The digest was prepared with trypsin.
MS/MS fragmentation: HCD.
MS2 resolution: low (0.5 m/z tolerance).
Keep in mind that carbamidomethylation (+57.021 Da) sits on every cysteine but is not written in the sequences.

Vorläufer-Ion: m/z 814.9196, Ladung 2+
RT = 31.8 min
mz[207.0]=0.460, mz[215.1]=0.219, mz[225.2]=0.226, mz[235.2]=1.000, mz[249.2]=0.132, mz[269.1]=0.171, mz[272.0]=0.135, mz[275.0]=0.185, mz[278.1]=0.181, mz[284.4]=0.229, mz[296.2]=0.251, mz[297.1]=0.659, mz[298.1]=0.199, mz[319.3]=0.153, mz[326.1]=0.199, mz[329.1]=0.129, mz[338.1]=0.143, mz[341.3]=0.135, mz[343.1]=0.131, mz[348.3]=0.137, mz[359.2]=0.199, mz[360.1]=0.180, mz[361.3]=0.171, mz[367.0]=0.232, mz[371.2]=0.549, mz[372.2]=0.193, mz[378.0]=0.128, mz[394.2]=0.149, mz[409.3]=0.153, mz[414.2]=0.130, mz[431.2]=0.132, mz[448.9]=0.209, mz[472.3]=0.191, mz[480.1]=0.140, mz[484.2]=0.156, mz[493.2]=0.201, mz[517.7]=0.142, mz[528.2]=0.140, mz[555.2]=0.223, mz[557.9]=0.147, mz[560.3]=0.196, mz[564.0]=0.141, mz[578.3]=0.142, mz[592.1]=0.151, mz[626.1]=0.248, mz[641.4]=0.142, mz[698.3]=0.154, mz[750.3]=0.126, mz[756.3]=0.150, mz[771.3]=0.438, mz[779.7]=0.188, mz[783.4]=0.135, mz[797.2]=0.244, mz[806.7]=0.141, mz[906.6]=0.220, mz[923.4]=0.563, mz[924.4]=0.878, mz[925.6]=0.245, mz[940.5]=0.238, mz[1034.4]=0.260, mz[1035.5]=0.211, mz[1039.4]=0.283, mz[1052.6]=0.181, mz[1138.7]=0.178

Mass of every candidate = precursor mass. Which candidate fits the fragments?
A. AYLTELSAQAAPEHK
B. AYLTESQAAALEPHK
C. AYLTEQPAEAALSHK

C; AYLTEQPAEAALSHK.

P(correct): 0.99
Fragment annotation: 207.0 [a2]; 235.2 [b2]; 348.3 [b3]; 371.2 [y3]; 372.2 [y3 iso1]; 431.2 [b4-H2O]; 484.2 [y4]; 555.2 [y5]; 560.3 [b5-H2O]; 578.3 [b5]; 626.1 [y6]; 641.4 [y12++]; 923.4 [y9]; 1034.4 [y10-NH3]; 1035.5 [y10-NH3 iso1]